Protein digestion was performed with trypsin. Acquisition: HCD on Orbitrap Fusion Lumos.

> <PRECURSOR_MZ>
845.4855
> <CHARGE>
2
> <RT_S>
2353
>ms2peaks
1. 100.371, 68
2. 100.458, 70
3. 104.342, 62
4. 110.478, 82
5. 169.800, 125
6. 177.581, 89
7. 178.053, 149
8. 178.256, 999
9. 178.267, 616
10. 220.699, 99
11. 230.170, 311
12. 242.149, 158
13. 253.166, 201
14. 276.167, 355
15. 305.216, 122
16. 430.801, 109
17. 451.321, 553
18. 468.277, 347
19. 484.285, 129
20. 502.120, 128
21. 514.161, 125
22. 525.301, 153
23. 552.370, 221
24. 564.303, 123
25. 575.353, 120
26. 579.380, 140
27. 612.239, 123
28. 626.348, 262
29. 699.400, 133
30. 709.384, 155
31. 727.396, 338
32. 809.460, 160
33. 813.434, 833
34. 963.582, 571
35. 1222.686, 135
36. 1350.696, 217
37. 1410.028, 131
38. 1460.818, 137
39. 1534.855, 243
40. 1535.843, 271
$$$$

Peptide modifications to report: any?
Yes, a TMTpro tag on the N-terminus and a TMTpro tag on K11.

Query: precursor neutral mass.
1688.956 Da. Working: subtract the proton mass 1.00728 from the m/z, then multiply by 2.

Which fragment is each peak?
451.321 (y1 +K[+304.2071]), 552.370 (y2 +T), 963.582 (y7), 468.277 (b1 +[+304.2071]-Y), 525.301 (b2 +G), 626.348 (b3 +T), 727.396 (b4 +T), 709.384 (b4-H2O), 699.400 (a4), 305.216 (intact tag)

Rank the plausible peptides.
1. [+304.2071]-YGTTPGGSITK[+304.2071] (confidence 99%)

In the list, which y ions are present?
y1, y2 and y7.